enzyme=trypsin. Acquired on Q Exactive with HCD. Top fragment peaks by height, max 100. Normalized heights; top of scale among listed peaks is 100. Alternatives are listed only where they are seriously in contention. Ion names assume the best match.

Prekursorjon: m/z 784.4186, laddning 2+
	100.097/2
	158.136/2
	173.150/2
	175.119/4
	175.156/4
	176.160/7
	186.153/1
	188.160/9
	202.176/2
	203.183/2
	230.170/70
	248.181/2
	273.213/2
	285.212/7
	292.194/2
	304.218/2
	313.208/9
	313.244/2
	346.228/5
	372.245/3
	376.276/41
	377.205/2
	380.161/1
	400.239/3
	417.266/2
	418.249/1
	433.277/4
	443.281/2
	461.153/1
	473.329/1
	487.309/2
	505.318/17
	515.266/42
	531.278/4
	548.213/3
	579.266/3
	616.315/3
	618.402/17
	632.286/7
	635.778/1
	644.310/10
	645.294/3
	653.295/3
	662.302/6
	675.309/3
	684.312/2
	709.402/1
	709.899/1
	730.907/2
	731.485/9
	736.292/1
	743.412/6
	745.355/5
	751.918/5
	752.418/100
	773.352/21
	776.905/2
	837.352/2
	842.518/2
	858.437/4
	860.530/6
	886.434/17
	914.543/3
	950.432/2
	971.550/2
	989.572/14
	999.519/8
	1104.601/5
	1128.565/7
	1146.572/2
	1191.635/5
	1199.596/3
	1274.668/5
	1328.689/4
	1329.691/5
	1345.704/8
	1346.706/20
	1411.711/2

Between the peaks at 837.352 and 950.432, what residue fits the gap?
Subtraction gives 113.080, which matches the residue mass of leucine or isoleucine (L/I) (113.084).

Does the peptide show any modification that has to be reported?
Yes, list a TMT 6/10/11-plex tag on the N-terminus, oxidation on M1 and a TMT 6/10/11-plex tag on K9.

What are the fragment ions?
parent-CH4SO++ at 752.418 | intact tag at 230.170 | b3-CH4SO+ at 515.266 | y1+ at 376.276 | b5-CH4SO+ at 773.352 | b6-CH4SO+ at 886.434 | y2+ at 505.318 | y3+ at 618.402 | y6+ at 989.572 | b4-CH4SO+ at 644.310 | y4+ at 731.485 | b7-CH4SO+ at 999.519 | b8-CH4SO+ at 1128.565 | y5+ at 860.530 | y7+ at 1104.601 | y8+ at 1191.635 | b3+ at 579.266 | b2-CH4SO+ at 400.239 | b5+ at 837.352 | b6+ at 950.432 | b1+ at 377.205 | y2-H2O+ at 487.309 | y5-H2O+ at 842.518 | internal SDEE at 461.153

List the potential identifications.
#1 [TMT6plex]-M[Oxidation]SDEEILEK[TMT6plex] 0.99